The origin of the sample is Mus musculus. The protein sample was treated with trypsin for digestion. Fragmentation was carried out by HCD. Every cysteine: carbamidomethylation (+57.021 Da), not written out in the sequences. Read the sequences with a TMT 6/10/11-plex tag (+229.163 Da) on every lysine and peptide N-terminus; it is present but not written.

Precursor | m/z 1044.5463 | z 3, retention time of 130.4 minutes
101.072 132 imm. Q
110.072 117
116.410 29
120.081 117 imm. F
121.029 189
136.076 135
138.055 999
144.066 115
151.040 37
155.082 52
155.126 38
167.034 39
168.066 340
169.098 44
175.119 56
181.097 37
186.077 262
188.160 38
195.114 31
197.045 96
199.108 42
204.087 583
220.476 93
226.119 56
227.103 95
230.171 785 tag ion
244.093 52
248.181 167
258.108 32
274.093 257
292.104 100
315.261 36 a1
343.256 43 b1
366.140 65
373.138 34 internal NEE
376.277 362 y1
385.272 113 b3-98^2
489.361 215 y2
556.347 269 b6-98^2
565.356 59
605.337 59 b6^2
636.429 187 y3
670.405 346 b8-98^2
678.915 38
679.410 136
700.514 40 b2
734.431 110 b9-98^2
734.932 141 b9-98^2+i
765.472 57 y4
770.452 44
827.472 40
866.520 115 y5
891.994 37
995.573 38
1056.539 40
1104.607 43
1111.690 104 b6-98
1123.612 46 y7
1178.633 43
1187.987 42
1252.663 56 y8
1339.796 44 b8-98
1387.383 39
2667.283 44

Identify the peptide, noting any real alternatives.
- LKS[+79.9663]LNDLDQANEEQETEFLK, confident, 99%

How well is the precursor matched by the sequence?
That is an error of +4.1 ppm, since the calculated m/z is 1044.5421.